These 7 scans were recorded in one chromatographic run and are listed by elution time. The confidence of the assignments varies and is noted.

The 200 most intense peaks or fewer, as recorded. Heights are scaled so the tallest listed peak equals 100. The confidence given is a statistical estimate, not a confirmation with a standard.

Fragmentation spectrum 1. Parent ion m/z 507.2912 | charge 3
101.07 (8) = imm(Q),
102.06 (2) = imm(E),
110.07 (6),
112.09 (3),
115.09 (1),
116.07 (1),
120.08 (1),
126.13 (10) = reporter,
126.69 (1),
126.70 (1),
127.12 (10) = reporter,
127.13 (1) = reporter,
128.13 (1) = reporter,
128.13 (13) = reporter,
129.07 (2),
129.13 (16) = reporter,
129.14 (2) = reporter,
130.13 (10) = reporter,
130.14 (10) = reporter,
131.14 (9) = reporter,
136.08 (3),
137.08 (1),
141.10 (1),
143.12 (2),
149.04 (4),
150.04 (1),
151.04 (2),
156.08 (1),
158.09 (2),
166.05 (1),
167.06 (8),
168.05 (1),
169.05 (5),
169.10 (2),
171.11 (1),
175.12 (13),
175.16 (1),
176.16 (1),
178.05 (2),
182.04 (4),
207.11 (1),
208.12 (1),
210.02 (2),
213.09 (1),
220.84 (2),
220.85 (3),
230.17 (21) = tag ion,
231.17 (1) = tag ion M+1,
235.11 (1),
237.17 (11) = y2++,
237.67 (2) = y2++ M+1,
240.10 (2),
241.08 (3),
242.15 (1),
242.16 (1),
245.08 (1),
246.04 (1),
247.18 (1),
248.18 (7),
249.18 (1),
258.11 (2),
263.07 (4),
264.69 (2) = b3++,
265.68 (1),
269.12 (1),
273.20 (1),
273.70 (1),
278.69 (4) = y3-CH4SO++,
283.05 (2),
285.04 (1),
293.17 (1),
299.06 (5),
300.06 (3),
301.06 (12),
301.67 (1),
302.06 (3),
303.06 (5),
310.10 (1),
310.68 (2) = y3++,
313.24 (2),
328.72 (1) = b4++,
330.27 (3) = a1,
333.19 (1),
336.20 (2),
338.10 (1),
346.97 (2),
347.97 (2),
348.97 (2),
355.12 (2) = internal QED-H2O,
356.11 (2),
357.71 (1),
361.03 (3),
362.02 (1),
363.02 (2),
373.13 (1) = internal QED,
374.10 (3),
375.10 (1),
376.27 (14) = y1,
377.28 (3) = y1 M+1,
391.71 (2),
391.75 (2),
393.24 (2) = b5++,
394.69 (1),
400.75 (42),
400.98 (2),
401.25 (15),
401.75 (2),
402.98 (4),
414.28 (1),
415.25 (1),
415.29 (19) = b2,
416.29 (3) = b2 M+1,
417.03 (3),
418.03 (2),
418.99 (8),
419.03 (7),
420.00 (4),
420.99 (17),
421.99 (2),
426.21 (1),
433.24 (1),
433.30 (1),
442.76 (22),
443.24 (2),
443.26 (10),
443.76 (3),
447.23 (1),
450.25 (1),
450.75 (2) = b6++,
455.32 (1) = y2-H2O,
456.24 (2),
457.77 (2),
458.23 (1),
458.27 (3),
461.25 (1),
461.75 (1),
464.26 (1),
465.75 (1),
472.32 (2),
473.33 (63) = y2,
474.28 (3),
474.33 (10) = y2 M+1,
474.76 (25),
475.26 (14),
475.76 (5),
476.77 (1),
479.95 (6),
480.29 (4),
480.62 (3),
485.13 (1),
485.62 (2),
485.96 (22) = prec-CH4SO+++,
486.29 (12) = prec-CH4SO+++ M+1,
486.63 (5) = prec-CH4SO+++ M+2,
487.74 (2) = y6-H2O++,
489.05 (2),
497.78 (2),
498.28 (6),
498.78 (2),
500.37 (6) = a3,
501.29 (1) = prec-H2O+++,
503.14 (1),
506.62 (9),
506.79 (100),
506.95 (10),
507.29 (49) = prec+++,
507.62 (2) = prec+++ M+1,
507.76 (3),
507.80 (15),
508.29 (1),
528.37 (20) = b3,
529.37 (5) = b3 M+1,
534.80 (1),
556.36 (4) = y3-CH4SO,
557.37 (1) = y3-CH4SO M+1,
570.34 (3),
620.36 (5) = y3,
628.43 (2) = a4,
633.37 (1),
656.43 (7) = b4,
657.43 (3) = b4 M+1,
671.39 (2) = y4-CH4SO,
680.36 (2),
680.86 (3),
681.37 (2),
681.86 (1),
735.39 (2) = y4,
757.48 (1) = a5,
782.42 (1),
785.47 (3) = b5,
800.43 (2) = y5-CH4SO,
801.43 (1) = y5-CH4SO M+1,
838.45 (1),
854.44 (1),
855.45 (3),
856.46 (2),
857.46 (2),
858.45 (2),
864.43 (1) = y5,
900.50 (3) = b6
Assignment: K[TMT6plex]GLQEDM[Oxidation]PK[TMT6plex]
Certainty: 0.85
Other possibilities: -
Organism: Oceanidesulfovibrio marinus

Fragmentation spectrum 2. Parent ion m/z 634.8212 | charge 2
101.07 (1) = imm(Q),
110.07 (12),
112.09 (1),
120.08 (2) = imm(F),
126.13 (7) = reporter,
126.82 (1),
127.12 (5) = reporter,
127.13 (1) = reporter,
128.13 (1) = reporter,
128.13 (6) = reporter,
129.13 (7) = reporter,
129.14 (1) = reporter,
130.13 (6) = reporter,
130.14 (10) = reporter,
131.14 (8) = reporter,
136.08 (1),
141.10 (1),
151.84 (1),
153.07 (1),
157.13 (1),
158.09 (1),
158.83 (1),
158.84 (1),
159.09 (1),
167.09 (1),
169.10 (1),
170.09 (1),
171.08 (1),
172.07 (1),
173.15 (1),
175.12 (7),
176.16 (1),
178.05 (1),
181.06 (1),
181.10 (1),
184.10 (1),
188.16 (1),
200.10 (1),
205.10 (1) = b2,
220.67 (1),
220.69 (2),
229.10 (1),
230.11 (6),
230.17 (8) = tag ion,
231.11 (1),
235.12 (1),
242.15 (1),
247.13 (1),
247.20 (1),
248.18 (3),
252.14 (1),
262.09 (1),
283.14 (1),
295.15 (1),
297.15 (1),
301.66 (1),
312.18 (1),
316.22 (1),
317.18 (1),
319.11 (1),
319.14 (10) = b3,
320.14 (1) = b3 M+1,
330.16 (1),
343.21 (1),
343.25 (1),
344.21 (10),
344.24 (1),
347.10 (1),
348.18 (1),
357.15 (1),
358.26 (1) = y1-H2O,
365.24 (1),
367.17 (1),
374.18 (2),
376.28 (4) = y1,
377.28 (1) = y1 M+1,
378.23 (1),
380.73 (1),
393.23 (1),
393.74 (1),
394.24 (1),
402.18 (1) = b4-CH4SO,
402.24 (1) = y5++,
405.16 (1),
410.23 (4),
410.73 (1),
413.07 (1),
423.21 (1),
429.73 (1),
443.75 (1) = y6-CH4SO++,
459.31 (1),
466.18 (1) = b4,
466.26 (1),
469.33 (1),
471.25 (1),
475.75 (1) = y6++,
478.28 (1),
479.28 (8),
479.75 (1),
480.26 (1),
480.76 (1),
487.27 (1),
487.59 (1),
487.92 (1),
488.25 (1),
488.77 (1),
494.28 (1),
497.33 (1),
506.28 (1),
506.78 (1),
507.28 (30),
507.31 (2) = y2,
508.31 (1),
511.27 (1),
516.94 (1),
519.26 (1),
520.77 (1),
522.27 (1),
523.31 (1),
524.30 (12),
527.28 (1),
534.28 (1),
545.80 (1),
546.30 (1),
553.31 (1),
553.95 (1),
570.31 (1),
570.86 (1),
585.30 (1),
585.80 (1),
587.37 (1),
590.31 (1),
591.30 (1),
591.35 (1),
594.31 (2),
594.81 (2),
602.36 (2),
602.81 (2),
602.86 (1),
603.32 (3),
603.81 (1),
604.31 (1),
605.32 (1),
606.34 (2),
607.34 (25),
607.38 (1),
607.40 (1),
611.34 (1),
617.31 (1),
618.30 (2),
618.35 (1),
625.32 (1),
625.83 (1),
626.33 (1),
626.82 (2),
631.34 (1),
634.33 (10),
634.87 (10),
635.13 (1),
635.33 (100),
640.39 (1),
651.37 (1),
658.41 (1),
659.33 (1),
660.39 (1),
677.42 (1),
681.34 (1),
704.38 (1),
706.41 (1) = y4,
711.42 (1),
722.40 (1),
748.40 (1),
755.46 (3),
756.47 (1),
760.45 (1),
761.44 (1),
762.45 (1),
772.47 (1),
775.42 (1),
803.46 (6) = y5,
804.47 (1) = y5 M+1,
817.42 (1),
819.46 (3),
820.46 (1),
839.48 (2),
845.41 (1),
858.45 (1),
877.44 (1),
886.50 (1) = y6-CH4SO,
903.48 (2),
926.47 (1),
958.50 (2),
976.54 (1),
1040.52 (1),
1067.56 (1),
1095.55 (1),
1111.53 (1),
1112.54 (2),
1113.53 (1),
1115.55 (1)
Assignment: FGNM[Oxidation]PAQMK[TMT6plex]
Certainty: 0.75
Other possibilities: -

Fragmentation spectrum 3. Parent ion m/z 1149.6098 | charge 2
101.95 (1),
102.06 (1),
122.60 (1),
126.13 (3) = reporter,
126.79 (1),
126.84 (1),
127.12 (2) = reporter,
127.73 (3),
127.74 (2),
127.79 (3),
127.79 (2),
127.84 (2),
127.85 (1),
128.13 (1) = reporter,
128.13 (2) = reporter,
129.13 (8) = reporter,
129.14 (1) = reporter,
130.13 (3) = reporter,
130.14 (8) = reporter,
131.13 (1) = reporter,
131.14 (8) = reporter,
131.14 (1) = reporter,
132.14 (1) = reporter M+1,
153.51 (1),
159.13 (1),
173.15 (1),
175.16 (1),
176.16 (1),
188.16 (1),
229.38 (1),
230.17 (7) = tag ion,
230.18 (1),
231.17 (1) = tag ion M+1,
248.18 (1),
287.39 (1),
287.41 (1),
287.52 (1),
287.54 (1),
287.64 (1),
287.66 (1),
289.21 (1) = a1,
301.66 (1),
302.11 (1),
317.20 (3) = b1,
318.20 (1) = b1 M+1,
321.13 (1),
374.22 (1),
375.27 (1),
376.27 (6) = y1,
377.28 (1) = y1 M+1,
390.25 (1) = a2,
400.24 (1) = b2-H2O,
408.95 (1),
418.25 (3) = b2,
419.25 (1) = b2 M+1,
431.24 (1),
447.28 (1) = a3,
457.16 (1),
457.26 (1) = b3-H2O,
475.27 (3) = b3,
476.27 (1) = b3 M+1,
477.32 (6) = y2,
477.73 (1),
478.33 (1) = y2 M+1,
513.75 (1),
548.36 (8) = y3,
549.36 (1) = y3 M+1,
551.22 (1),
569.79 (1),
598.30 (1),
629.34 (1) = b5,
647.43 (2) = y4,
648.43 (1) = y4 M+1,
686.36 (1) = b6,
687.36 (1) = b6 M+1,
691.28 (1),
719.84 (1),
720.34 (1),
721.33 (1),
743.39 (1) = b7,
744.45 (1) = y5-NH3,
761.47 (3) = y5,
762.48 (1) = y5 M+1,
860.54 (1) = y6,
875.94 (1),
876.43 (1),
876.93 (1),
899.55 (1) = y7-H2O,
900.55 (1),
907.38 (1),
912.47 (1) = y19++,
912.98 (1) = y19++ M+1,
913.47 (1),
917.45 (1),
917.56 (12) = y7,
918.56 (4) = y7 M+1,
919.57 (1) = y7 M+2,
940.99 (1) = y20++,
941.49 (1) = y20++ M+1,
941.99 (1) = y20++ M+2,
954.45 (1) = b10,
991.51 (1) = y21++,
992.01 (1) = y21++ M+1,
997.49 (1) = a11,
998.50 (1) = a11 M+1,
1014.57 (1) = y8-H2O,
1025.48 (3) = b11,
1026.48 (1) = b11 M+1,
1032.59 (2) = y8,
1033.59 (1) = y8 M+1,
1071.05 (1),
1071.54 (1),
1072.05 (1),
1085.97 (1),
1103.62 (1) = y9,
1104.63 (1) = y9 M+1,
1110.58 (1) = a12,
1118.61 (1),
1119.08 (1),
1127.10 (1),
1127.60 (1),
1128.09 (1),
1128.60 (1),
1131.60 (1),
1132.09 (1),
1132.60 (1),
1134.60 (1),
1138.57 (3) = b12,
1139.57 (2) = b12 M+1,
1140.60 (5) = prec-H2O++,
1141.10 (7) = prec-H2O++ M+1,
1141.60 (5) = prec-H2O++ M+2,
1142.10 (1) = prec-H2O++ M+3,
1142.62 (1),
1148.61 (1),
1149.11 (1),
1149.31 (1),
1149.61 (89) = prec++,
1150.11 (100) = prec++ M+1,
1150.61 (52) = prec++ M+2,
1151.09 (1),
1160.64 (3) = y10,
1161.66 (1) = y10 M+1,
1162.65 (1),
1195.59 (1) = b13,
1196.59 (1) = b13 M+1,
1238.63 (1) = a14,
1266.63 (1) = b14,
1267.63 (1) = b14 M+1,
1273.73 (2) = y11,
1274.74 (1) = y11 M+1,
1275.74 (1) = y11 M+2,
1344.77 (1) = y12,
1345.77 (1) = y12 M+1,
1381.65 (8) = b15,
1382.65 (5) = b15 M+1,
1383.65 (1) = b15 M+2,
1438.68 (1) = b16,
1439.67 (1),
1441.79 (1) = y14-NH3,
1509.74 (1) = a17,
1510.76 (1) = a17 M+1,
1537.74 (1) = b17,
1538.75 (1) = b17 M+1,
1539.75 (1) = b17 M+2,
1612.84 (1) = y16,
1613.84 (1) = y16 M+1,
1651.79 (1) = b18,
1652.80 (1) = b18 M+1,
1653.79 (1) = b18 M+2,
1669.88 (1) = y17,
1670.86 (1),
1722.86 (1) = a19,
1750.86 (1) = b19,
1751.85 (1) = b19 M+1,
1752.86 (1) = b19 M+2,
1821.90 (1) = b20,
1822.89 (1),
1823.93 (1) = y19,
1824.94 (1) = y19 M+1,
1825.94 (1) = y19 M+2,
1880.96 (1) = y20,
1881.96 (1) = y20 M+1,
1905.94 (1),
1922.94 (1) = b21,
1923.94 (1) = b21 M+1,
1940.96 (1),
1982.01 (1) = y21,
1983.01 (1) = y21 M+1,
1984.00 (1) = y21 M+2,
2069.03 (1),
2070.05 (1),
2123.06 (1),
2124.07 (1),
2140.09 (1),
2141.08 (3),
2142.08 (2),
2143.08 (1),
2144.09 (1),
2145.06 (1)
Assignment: [TMT6plex]-STGPGGGD[Dehydrated]GGALGADGVNVATK[TMT6plex]
Certainty: 0.85
Other possibilities: -
Organism: Oceanidesulfovibrio marinus

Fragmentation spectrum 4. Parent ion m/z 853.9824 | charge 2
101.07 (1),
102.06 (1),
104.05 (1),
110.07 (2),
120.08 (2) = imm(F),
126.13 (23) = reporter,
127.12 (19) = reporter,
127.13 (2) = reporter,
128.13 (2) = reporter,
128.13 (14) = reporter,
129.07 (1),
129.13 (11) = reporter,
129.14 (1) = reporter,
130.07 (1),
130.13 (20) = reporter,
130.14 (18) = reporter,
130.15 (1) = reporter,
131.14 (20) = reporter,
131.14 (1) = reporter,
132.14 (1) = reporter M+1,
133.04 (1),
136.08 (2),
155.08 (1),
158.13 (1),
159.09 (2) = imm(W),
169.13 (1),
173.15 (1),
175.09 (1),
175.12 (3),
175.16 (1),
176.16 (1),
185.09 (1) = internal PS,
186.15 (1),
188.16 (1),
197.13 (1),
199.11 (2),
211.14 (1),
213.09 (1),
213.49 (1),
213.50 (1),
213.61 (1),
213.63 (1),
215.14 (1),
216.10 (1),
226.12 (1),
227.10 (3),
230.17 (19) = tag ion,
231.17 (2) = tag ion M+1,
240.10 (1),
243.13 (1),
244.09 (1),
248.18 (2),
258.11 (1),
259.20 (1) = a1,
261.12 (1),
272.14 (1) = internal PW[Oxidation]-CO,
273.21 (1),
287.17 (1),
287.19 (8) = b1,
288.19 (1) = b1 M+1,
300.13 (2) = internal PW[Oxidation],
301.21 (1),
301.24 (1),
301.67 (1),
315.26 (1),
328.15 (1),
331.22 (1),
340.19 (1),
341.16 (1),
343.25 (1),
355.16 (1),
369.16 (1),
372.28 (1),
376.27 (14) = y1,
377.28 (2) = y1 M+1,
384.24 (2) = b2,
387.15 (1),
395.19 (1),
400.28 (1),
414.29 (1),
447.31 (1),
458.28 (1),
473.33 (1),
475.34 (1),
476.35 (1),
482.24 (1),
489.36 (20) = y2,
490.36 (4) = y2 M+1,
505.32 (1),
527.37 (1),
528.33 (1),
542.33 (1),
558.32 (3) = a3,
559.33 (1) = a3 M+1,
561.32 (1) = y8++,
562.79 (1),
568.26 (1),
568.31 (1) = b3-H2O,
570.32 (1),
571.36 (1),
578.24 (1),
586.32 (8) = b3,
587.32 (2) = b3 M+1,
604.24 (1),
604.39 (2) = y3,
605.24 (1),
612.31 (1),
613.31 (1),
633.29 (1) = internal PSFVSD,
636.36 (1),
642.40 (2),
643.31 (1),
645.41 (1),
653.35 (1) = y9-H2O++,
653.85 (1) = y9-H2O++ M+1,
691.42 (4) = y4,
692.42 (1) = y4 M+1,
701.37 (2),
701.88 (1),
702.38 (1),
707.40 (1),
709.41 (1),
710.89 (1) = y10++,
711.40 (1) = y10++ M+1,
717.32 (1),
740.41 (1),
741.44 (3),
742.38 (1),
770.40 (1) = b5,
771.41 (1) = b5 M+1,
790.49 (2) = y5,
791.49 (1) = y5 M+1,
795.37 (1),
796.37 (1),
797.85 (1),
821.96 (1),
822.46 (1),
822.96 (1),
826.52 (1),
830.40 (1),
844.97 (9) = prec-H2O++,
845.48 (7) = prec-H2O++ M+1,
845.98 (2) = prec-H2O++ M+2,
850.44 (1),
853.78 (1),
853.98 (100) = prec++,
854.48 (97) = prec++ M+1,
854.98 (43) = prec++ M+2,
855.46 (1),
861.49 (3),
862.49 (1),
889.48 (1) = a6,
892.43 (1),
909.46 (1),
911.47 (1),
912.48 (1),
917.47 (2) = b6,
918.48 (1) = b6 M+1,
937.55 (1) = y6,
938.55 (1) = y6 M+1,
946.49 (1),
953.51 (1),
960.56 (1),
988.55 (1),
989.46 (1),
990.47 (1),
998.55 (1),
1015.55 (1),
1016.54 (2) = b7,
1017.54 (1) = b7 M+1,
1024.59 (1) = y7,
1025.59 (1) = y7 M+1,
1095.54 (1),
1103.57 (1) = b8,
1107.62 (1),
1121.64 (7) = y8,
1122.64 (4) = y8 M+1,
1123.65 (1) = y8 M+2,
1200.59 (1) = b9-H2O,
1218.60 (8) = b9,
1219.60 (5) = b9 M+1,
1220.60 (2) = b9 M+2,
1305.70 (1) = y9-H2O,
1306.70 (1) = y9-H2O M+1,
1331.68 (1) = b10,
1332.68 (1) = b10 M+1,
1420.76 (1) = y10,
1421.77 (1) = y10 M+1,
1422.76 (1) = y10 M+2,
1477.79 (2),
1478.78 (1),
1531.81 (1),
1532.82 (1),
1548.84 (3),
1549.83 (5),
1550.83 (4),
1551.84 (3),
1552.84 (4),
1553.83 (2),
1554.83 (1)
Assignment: [TMT6plex]-GPW[Oxidation]PSFVSDIK[TMT6plex]
Certainty: 0.75
Other possibilities: -

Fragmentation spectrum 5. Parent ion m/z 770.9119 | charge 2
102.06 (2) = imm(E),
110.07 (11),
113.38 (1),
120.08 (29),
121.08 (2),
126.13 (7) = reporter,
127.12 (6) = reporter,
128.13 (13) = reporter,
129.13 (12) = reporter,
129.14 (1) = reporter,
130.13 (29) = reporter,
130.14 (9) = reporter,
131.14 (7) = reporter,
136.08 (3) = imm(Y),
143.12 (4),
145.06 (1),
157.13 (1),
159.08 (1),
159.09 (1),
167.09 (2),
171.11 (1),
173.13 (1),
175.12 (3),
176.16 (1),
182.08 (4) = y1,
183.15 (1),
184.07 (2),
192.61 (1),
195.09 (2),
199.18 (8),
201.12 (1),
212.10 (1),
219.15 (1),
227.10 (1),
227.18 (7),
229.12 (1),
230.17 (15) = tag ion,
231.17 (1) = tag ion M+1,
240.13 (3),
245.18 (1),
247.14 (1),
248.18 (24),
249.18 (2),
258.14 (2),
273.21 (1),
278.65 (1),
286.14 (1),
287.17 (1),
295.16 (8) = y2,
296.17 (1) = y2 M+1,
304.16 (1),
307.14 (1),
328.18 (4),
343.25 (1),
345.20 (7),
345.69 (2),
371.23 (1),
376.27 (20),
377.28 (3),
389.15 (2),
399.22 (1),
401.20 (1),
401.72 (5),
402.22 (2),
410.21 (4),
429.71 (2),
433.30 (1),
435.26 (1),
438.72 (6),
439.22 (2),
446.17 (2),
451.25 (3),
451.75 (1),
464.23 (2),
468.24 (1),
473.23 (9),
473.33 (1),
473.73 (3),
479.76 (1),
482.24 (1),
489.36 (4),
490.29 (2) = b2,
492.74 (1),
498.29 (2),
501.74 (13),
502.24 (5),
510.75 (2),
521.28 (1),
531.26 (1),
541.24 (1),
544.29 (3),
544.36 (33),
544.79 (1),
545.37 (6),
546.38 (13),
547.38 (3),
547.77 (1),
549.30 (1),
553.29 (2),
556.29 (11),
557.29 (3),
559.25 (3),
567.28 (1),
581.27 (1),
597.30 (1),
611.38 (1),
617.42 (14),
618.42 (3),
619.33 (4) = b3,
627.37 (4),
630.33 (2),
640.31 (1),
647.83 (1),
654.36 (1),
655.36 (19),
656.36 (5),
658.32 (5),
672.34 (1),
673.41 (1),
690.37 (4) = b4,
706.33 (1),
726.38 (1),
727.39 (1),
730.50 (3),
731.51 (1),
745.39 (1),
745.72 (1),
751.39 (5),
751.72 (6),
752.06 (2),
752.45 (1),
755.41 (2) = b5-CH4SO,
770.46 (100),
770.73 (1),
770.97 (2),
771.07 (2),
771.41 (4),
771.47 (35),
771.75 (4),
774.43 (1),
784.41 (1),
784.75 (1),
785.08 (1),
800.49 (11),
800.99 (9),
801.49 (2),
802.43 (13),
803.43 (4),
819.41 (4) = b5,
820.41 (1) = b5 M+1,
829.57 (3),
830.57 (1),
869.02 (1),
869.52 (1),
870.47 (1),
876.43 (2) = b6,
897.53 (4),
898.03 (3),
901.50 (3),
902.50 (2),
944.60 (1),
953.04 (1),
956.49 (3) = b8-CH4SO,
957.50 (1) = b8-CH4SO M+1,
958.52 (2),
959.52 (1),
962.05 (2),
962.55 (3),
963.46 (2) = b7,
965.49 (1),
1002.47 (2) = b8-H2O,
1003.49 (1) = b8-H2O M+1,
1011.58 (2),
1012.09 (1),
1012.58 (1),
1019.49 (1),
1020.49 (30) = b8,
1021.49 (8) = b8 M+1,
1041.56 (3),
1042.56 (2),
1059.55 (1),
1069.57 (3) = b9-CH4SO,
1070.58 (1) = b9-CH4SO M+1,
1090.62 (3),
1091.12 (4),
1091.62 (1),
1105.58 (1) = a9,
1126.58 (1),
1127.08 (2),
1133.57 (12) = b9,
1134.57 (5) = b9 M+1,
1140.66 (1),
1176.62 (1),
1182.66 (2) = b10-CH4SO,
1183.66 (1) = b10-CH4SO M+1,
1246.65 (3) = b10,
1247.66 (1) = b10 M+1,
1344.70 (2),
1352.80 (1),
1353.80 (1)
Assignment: [TMT6plex]-M[Oxidation]IEAEGSGILLY
Certainty: 0.99
Other possibilities: -
Organism: Oceanidesulfovibrio marinus
Cleavage: one end was not made by the enzyme

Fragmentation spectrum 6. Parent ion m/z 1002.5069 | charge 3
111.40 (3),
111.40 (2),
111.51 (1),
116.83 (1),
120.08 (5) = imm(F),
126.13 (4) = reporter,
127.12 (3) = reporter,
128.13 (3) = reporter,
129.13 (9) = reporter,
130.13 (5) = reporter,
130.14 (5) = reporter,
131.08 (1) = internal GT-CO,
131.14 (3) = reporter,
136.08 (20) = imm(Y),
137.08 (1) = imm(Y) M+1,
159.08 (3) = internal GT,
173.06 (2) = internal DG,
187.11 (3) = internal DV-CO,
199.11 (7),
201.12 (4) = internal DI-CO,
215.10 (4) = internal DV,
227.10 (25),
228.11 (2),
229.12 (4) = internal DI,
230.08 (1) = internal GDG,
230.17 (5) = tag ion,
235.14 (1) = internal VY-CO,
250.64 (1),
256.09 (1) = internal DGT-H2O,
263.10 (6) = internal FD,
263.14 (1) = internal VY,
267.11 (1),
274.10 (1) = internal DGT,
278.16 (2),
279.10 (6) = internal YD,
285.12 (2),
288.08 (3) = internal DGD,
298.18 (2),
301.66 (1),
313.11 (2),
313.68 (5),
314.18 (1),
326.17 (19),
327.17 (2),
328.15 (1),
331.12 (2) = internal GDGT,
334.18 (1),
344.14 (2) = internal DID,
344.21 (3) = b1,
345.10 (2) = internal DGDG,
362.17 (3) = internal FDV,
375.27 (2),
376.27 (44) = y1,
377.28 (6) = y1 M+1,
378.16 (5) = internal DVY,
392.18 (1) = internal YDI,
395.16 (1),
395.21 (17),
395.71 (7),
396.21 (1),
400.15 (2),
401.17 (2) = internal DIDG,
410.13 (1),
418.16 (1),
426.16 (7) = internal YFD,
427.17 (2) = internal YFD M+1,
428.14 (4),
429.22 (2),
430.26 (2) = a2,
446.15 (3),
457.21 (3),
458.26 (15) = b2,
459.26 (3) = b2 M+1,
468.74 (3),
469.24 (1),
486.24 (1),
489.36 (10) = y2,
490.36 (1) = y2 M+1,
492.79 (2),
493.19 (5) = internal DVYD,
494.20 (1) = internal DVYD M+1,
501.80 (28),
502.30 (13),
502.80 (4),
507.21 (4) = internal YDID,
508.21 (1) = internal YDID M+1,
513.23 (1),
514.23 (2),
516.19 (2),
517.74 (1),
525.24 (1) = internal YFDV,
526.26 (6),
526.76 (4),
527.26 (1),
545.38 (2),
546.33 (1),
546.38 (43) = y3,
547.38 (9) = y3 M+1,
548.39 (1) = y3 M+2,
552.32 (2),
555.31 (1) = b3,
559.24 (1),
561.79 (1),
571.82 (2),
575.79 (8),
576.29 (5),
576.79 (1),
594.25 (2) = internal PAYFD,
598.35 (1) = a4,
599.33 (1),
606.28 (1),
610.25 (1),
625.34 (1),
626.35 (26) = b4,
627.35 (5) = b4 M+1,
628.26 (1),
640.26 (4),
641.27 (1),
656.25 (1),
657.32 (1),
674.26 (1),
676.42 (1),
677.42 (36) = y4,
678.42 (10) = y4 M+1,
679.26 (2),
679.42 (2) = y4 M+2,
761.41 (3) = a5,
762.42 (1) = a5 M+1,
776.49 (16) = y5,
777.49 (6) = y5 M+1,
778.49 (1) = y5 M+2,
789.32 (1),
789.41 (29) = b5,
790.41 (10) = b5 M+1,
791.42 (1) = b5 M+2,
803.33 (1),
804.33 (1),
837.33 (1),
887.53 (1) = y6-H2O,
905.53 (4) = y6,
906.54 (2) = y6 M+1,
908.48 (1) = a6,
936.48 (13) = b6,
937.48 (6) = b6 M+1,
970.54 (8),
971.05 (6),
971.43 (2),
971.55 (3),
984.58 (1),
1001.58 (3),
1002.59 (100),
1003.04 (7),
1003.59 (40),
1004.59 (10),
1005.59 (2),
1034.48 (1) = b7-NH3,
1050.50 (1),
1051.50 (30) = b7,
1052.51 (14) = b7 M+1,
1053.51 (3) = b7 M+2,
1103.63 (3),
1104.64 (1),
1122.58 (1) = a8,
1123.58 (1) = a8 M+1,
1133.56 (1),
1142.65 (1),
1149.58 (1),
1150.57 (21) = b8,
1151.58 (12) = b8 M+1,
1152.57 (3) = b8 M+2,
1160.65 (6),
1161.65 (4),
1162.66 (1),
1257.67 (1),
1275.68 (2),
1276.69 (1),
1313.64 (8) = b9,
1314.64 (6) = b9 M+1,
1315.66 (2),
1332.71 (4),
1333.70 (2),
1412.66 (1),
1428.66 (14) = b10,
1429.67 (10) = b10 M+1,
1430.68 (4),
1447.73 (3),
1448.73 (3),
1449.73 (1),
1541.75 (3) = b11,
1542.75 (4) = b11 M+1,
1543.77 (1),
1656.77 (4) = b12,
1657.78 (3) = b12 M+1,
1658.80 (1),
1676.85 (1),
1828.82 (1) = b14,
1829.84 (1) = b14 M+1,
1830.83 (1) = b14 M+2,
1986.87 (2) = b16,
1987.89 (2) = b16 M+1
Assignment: [TMT6plex]-NNPAYFDVYDIDGDGTP[Oxidation]EVMGIK[TMT6plex] picked at isotope +1
Certainty: 0.90
Other possibilities: -

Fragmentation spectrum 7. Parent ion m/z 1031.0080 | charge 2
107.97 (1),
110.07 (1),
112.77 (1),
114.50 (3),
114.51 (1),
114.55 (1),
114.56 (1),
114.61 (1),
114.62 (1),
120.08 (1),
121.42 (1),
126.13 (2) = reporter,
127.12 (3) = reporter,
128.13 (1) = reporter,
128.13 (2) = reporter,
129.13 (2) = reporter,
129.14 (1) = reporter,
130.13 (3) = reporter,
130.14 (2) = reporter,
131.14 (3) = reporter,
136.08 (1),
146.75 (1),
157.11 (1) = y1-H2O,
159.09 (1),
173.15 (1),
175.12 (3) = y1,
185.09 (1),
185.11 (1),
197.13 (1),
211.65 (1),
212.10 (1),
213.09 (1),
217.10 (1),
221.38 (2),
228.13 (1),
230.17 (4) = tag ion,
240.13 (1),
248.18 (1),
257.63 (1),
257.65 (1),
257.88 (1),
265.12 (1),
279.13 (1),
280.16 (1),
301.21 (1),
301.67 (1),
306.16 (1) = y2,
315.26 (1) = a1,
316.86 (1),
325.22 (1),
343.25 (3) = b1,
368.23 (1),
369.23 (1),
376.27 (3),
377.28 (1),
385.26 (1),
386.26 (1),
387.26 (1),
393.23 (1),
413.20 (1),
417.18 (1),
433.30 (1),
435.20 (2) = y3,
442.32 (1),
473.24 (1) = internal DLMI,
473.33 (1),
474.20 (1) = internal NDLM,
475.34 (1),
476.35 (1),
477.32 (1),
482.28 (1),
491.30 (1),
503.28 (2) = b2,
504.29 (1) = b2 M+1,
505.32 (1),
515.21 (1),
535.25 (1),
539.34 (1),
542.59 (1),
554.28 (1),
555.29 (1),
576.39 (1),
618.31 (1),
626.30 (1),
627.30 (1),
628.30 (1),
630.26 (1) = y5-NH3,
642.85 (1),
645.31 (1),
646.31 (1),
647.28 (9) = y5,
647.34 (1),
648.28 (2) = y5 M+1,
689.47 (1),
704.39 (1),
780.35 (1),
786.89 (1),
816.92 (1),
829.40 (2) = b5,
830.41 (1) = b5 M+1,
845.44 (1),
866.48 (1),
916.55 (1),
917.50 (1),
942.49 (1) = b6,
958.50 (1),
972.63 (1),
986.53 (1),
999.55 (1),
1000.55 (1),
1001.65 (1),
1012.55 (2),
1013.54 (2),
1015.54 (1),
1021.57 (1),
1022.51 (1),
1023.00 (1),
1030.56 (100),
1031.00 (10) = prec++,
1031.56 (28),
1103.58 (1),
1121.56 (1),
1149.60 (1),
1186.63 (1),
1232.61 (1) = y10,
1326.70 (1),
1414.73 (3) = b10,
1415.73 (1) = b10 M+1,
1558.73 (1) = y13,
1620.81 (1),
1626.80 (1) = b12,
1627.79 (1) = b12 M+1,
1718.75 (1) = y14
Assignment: [TMT6plex]-IC[Carbamidomethyl]PNDLMILDPDEMR
Certainty: 0.99
Other possibilities: -
Organism: Oceanidesulfovibrio marinus
Cleavage: one end was not made by the enzyme

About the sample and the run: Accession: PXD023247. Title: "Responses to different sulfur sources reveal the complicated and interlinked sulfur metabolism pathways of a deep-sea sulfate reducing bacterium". The sample material stems from Oceanidesulfovibrio marinus. Experimental condition: run type: fraction series; strain: CS1; material: cells. Proteins were subjected to digestion with trypsin. Instrument: Q Exactive Plus; fragmentation: HCD.